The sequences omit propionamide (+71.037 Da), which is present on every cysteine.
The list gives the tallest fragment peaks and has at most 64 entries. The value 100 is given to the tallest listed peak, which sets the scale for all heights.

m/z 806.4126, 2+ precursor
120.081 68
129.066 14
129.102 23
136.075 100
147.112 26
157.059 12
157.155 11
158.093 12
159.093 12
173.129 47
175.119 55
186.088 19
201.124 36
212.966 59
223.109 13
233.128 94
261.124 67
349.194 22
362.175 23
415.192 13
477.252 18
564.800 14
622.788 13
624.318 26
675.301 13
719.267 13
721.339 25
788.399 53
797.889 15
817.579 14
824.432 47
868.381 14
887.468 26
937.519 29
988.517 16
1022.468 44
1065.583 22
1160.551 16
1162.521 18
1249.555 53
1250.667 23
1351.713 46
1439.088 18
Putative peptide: PYTGQQISLFQAMK (confidence 99%)
PTMs: none
Molecular formula: C73H114N18O21S
Mass error: -1.3 ppm
Bonds covered: 9 of 13
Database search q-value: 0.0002
From protein: Epiplakin 1 (EPPK1, A0A3Q1LMV9)
Taxon: Bos taurus
Fragment annotation:
- 136.075: imm Y
- 233.128: a(2)
- 120.081: imm F
- 261.124: b(2)
- 788.399: b(7)
- 824.432: y(7)
- 173.129: int(IS-CO)
- 1351.713: y(12)
- 201.124: int(IS)
- 937.519: y(8)
- 624.318: y(5)
- 147.112: y(1)
- 129.102: y(1)-H2O
- 1250.667: y(11)
- 362.175: b(3)
- 349.194: y(3)
- 1065.583: y(9)
- 186.088: int(GQ)
- 477.252: y(4)
- 988.517: b(9)
- 797.889: parent-NH3^2
- 675.301: b(6)
- 158.093: int(GQ-CO)

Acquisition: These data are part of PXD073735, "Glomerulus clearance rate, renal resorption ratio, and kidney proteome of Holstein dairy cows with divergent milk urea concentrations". The specimen is from Bos taurus. Recorded for this sample: strain: German Holstein; material: kidney cortex and medulla; medium: total mixed ration, 15% crude protein. Enzyme used for proteolysis: trypsin. Note that the instrument was Q Exactive HF.